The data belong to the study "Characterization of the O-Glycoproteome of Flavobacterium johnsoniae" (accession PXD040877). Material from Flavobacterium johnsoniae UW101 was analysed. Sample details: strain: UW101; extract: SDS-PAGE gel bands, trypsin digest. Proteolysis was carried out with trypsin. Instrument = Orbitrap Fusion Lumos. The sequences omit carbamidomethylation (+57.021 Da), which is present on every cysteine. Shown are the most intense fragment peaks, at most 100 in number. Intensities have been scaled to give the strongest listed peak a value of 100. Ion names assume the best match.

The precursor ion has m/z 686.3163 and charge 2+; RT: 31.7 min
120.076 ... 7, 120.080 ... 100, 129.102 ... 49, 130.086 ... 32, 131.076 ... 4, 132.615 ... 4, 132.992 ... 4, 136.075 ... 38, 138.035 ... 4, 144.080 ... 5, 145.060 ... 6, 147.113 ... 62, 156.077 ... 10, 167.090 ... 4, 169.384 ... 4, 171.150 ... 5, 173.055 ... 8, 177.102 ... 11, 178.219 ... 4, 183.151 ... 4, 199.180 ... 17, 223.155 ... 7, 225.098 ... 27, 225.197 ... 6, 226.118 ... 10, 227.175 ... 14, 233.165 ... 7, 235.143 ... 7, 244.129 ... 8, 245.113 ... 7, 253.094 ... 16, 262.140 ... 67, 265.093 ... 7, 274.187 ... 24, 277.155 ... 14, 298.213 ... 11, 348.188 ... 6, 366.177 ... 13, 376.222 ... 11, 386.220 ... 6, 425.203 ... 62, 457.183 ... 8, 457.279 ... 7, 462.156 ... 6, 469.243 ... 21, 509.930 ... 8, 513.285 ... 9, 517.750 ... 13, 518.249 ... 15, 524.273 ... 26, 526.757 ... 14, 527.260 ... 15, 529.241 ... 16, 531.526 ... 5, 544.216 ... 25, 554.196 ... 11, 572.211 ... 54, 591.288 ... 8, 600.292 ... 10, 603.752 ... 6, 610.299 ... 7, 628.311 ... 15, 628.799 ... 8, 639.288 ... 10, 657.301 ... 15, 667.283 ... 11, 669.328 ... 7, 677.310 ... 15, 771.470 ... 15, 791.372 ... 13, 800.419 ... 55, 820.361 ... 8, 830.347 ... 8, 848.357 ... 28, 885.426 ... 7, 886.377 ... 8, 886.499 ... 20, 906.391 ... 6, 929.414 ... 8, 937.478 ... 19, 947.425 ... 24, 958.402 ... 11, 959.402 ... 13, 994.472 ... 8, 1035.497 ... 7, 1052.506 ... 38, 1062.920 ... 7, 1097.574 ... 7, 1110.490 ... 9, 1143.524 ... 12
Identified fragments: y_1+ at 147.113, y_2+ at 262.140, y_3+ at 425.203, y_4+ at 524.273, y_6+ at 800.419, y_7+ at 937.478, y_7++ at 469.243, y_8+ at 1052.506, y_8++ at 526.757, y_9++ at 600.292, y_10++ at 628.799, b_2+ at 173.055, b_5+ at 572.211, b_7+ at 848.357, b_8+ at 947.425, b_9+ at 1110.490, y_1-H2O+ at 129.102, y_1-NH3+ at 130.086, y_2-H2O+ at 244.129, y_2-NH3+ at 245.113, y_5-H2O+ at 669.328, y_8-H2O++ at 517.750, y_9-H2O++ at 591.288, b_5-H2O+ at 554.196, b_6-H2O+ at 667.283, b_7-H2O+ at 830.347, b_8-H2O+ at 929.414, a_2+ at 145.060, a_5+ at 544.216, a_7+ at 820.361, prec-H2O++ at 677.310, internal N[Deamidated]H-CO at 225.098, internal N[Deamidated]H at 253.094, internal IY at 277.155, internal N[Deamidated]HI at 366.177, internal IYV at 376.222, internal GFN[Deamidated]H at 457.183, internal HIYV at 513.285, internal N[Deamidated]HIY at 529.241, imm(F) at 120.080, imm(Y) at 136.075, y_8-H2O++ M+1 at 518.249, y_8++ M+1 at 527.260
Best candidate: DGFN[Deamidated]HIYVYDK [very high]
Mods: deamidation on N4
Molecular formula: C64H86N14O20
Error: +2.7 ppm
Intensity explained: 71%
Protein: Peptidase family S9B, dipeptidylpeptidase IV domain protein (Fjoh_1419, A5FK22)
Measured neutral mass: 1370.618 Da